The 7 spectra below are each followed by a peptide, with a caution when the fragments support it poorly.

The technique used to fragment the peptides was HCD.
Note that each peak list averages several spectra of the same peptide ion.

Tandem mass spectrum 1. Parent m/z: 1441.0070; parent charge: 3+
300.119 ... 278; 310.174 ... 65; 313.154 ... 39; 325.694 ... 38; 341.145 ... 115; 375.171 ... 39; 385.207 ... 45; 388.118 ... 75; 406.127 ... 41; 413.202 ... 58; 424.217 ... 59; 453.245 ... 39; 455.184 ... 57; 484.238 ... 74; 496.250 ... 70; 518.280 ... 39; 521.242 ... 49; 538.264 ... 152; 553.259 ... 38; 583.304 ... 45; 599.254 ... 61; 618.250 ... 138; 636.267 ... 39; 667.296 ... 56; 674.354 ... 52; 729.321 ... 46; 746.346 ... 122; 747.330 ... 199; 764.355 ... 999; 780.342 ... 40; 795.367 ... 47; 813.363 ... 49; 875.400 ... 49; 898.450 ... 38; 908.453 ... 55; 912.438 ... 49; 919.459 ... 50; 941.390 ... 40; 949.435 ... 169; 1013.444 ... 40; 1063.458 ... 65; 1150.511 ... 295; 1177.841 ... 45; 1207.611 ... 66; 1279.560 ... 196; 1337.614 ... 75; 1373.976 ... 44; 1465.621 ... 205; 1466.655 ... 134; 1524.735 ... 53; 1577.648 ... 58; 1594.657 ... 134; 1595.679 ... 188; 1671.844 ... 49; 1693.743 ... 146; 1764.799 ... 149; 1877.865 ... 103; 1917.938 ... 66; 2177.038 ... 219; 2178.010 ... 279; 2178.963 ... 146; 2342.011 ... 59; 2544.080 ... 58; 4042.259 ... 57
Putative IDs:
1. EEM[Oxidation]TKNQVSLTC[Carbamidomethyl]LVKGFYPSDIAVEWESNGQPENNYK | 99%
Formula: C188H286N48O65S2 | Order taken from the database: E1-M3, T4-N6, Q7-S9, L10-K15, G16-Y18, P19-D21, S28-N29, G30-Q31, Y36-K37
Ion assignments: y2 (310.174), y3 (424.217), y4 (538.264), y5 (667.296), y6 (764.355), y8 (949.435), y10 (1150.511), y11 (1279.560), y12 (1465.621), y13 (1594.657), y14 (1693.743), y15 (1764.799), y16 (1877.865), y19 (2177.038), y22 (2544.080), b3 (406.127), b6²⁺ (375.171), b9 (1063.458), y4-NH3 (521.242), y6-H2O (746.346), y6-NH3 (747.330), y7-NH3 (875.400), y13-NH3 (1577.648), b3-H2O (388.118), b5-NH3 (618.250), b7-CH4SO (813.363), b8-CH4SO (912.438), internal PSD (300.119), internal PEN (341.145), internal PSDI (413.202), internal PENN (455.184), internal PSDIA (484.238), internal KGFY (496.250), internal PSDIAV (583.304), y13 isotope (1595.679), y19 isotope (2178.010)

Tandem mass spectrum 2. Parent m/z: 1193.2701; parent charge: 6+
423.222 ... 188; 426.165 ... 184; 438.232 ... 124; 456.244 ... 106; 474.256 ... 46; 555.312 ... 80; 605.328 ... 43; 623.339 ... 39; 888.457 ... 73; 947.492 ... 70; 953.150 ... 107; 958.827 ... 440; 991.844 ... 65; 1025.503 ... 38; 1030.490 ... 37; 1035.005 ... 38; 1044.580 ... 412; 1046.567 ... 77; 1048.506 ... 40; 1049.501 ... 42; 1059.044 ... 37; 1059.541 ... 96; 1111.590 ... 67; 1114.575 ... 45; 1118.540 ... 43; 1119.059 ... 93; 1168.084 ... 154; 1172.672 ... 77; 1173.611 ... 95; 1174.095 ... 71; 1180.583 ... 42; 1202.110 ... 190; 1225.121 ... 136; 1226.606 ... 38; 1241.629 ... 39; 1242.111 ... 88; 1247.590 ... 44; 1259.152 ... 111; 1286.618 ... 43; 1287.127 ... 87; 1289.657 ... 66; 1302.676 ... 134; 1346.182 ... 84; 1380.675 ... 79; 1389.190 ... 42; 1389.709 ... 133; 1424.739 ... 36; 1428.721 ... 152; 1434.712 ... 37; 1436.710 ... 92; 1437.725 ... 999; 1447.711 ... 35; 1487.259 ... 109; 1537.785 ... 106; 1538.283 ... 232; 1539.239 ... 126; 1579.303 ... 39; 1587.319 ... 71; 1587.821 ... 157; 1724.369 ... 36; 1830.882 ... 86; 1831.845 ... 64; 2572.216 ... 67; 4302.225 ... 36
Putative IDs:
1. DYFPEPVTVSWNSGALTSGVHTFPAVLQSSGLYSLSSVVTVPSSSLGTQTYICNVNHKPSNTKVDKR | 60%
Ion assignments: y8²⁺ (474.256), y9 (1044.580), y10 (1172.672), y18²⁺ (1059.044), y20²⁺ (1173.611), y21²⁺ (1202.110), y25²⁺ (1389.190), y26²⁺ (1437.725), y26³⁺ (958.827), y27²⁺ (1487.259), y27³⁺ (991.844), y28²⁺ (1537.785), y29²⁺ (1587.319), y66⁶⁺ (1174.095), b3 (426.165), b9 (1048.506), b26²⁺ (1380.675), y19-NH3²⁺ (1114.575), b9-H2O (1030.490), b24-H2O (2572.216), b24-H2O²⁺ (1286.618), b27-NH3²⁺ (1428.721), internal PEPV (423.222), internal PEPVTV (623.339), b9 isotope (1049.501), b24-H2O²⁺ isotope (1287.127), y25²⁺ isotope (1389.709), y28²⁺ isotope (1538.283), y29²⁺ isotope (1587.821)

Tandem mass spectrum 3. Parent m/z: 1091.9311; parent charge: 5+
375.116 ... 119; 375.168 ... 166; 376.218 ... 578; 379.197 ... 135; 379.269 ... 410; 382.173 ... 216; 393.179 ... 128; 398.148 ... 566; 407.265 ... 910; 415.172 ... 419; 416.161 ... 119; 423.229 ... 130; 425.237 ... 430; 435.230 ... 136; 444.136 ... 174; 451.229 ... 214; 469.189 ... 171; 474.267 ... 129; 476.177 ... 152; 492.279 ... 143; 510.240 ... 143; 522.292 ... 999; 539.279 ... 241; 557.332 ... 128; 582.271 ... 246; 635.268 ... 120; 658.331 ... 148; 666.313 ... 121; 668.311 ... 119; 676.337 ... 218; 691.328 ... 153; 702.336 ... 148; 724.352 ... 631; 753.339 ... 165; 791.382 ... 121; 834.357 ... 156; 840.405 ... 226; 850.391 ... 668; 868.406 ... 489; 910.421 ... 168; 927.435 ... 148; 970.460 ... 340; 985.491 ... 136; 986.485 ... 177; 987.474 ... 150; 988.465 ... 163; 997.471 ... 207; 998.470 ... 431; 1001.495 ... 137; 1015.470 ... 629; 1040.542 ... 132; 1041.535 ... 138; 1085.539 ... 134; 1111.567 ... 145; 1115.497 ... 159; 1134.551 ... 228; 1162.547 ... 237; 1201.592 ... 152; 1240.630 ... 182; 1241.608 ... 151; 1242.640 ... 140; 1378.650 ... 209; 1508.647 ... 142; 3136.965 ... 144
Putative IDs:
1. TTPPVLDSDGSFFLYSKLTVDKSRWQQGNVFSC[Carbamidomethyl]SVMHEALHNHYTQK | 60%
Ion assignments: y3 (376.218), y4 (539.279), y5 (676.337), y7 (927.435), y8 (1040.542), y9 (1111.567), y10 (1240.630), y24³⁺ (986.485), y25³⁺ (1015.470), y5-H2O (658.331), y7-NH3 (910.421), b4-H2O (379.197), b23-NH3²⁺ (1241.608), internal DSDG (375.116), internal YTQ-H2O (375.168), internal SFF (382.173), internal YTQ (393.179), internal MHE (398.148), internal PPVL (407.265), internal NHY (415.172), internal PVLD (425.237), internal HEAL (451.229), internal MHEA (469.189), internal LYSK (492.279), internal PPVLD (522.292), y8 isotope (1041.535)

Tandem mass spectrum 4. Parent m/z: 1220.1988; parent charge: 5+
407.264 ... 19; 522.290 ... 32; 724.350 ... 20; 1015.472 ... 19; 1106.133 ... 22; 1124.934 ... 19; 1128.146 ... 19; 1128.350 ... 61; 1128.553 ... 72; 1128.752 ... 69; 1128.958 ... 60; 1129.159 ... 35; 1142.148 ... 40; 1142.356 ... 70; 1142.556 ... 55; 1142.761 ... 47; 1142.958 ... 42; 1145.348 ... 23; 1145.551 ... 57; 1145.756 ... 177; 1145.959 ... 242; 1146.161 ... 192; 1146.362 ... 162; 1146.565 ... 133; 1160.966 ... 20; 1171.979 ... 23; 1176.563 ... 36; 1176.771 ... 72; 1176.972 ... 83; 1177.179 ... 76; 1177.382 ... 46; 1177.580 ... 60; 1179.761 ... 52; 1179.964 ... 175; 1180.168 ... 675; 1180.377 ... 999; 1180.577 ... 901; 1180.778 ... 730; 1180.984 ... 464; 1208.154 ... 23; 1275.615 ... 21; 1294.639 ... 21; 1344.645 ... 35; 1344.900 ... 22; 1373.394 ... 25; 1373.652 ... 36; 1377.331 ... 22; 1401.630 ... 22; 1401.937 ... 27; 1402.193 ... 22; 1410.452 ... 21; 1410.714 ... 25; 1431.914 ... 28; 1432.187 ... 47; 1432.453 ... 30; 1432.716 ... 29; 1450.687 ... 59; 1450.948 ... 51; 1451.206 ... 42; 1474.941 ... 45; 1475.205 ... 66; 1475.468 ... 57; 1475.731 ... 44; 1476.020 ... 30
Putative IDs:
1. TTPPVLDSDGSFFLYSKLTVDKSRWQQGNVFSC[Carbamidomethyl]SVMHEALHNHYTQKSLSLSPG | 60%
Ion assignments: y11 (1180.577), b21²⁺ (1142.556)

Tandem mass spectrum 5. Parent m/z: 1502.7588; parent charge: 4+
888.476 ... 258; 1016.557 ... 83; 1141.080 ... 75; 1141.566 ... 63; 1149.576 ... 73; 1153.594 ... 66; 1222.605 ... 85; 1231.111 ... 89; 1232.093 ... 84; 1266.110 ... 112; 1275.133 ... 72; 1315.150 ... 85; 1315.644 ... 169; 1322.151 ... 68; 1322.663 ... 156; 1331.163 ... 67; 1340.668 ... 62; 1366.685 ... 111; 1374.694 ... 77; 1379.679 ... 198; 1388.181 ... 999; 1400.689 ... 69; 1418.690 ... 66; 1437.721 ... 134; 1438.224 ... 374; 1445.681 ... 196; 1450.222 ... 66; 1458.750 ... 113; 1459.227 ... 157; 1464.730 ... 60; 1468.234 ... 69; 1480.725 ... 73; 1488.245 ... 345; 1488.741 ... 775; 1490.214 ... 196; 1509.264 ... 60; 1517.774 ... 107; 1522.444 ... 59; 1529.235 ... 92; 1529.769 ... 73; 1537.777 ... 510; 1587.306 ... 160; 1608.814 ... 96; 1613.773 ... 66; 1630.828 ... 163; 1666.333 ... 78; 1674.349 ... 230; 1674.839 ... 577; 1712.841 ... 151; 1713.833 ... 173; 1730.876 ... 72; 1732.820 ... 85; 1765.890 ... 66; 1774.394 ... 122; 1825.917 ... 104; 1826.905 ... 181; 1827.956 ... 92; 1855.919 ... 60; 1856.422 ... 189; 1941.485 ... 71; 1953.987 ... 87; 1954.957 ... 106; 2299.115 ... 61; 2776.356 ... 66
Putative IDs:
1. SWNSGALTSGVHTFPAVLQSSGLYSLSSVVTVPSSSLGTQTYIC[Carbamidomethyl]NVNHKPSNTKVDK | 90%
Formula: C263H416N72O87S | Order taken from the database: S1-F14, P15-A16, S20-L23, P33-H48, P50-K57
Ion assignments: y8 (888.476), y9 (1016.557), y25²⁺ (1388.181), y26²⁺ (1437.721), y27²⁺ (1488.245), y28²⁺ (1537.777), y29²⁺ (1587.306), y30²⁺ (1630.828), y31²⁺ (1674.349), y32²⁺ (1730.876), y33²⁺ (1774.394), y34²⁺ (1855.919), b14 (1445.681), b16 (1613.773), b17 (1712.841), b18 (1825.917), b19 (1953.987), b23²⁺ (1149.576), b24²⁺ (1231.111), b26²⁺ (1331.163), b27²⁺ (1374.694), y25-NH3²⁺ (1379.679), y28-NH3²⁺ (1529.235), y33-NH3²⁺ (1765.890), b23-NH3²⁺ (1141.080), b24-NH3²⁺ (1222.605), b25-NH3²⁺ (1266.110), b26-H2O²⁺ (1322.151), b26-NH3²⁺ (1322.663), b29-H2O²⁺ (1458.750), b29-NH3²⁺ (1459.227), b32-NH3²⁺ (1608.814), b23-NH3²⁺ isotope (1141.566), y26²⁺ isotope (1438.224), y27²⁺ isotope (1488.741), y31²⁺ isotope (1674.839), b17 isotope (1713.833), b18 isotope (1826.905), y34²⁺ isotope (1856.422)

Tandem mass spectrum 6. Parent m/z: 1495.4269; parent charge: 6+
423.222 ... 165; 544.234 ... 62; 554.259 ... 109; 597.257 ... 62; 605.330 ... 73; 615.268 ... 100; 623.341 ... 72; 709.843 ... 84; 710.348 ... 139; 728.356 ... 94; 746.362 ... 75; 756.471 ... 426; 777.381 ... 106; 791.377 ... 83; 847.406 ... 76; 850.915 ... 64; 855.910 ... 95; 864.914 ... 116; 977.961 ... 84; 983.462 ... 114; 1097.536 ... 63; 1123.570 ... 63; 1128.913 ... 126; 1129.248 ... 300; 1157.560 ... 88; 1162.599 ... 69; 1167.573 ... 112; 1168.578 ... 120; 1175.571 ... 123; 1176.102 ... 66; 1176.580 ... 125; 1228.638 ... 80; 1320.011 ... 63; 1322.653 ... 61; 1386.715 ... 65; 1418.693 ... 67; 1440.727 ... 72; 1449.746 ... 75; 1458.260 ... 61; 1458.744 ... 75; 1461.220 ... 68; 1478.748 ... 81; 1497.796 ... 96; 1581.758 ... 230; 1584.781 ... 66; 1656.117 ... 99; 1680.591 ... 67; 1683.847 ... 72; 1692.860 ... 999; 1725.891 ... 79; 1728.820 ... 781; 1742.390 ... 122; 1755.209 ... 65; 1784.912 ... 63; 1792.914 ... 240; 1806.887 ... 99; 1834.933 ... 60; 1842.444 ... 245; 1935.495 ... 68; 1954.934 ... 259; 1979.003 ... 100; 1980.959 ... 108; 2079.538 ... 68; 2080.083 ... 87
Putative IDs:
1. STSGGTAALGC[Carbamidomethyl]LVKDYFPEPVTVSWNSGALTSGVHTFPAVLQSSGLYSLSSVVTVPSSSLGTQTYIC[Carbamidomethyl]NVNHKPSNTKVDKRVEPK | 60%
Ion assignments: y6 (756.471), y30²⁺ (1692.860), y30³⁺ (1128.913), y31²⁺ (1742.390), y32²⁺ (1792.914), y33²⁺ (1842.444), y33³⁺ (1228.638), y35²⁺ (1935.495), y36²⁺ (1979.003), y39³⁺ (1440.727), b9 (746.362), b13 (1175.571), b15 (1418.693), b15²⁺ (709.843), b16 (1581.758), b16²⁺ (791.377), b17 (1728.820), b17²⁺ (864.914), b19 (1954.934), b19²⁺ (977.961), b23²⁺ (1176.102), y30-H2O²⁺ (1683.847), b7-H2O (544.234), b8-H2O (615.268), b9-H2O (728.356), b13-H2O (1157.560), b17-H2O²⁺ (855.910), b23-NH3²⁺ (1167.573), b41-H2O²⁺ (2079.538), internal PEPV (423.222), internal KDYF (554.259), internal PEPVTV (623.341), b15²⁺ isotope (710.348), y30³⁺ isotope (1129.248), b13 isotope (1176.580)

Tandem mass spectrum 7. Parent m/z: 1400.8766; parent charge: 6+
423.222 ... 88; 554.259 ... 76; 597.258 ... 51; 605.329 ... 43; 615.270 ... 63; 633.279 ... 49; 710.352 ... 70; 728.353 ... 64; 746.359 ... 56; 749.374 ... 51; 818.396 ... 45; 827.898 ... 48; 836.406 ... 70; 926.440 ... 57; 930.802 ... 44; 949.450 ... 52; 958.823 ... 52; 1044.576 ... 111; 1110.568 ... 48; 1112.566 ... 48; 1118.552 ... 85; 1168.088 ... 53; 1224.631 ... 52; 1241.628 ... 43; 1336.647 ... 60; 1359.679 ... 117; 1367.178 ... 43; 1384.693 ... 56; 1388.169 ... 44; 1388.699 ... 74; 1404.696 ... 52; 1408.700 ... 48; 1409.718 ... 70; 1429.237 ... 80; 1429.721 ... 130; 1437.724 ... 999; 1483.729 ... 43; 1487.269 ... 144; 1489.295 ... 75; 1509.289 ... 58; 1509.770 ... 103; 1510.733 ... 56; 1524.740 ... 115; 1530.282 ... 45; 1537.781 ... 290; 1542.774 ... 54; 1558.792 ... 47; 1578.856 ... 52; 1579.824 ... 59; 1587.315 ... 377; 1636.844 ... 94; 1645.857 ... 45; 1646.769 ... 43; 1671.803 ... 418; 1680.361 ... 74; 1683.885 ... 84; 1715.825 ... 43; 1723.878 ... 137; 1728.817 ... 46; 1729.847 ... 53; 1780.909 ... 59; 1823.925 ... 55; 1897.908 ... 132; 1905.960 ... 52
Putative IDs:
1. STSGGTAALGCLVKDYFPEPVTVSWNSGALTSGVHTFPAVLQSSGLYSLSSVVTVPSSSLGTQTYICNVNHKPSNTKVDKR | 60%
Ion assignments: y9 (1044.576), y14 (1636.844), y26²⁺ (1437.724), y26³⁺ (958.823), y27²⁺ (1487.269), y28²⁺ (1537.781), y29²⁺ (1587.315), y31²⁺ (1680.361), y32²⁺ (1723.878), y34²⁺ (1823.925), b8 (633.279), b9 (746.359), b13 (1118.552), b16 (1524.740), b17 (1671.803), b17²⁺ (836.406), b19 (1897.908), b19²⁺ (949.450), b27²⁺ (1384.693), y24-H2O²⁺ (1336.647), y26-NH3²⁺ (1429.237), b8-H2O (615.270), b9-H2O (728.353), b17-NH3²⁺ (827.898), b28-NH3²⁺ (1404.696), internal PEPV (423.222), internal KDYF (554.259), y26-NH3²⁺ isotope (1429.721)